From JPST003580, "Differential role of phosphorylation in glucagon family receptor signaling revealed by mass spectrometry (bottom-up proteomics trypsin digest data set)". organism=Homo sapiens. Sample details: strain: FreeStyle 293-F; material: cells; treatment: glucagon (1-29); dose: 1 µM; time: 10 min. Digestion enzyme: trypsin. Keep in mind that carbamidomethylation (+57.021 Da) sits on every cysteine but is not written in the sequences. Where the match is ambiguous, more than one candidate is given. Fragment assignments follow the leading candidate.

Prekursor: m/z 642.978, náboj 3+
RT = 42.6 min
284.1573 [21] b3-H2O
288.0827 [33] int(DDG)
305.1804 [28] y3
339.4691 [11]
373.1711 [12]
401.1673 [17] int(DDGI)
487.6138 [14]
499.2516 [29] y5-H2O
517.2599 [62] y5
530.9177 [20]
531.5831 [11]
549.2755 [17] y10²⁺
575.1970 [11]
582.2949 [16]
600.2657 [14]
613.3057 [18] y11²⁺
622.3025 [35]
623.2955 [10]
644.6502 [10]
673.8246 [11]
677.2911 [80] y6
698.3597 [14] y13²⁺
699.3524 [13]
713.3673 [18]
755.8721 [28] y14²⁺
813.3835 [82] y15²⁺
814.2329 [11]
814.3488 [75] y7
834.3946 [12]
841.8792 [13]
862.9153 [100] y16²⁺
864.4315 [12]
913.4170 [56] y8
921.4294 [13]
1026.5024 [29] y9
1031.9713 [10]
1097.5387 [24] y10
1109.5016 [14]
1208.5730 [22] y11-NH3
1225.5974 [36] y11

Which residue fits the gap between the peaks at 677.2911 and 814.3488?
A difference of 137.0577 is observed; it matches histidine (H), residue mass 137.0589.

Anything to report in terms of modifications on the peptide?
No.

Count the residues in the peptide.
A total of 18 residues.

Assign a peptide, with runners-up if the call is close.
TTVDDGIQAIVHCPDTGK (confidence 99%)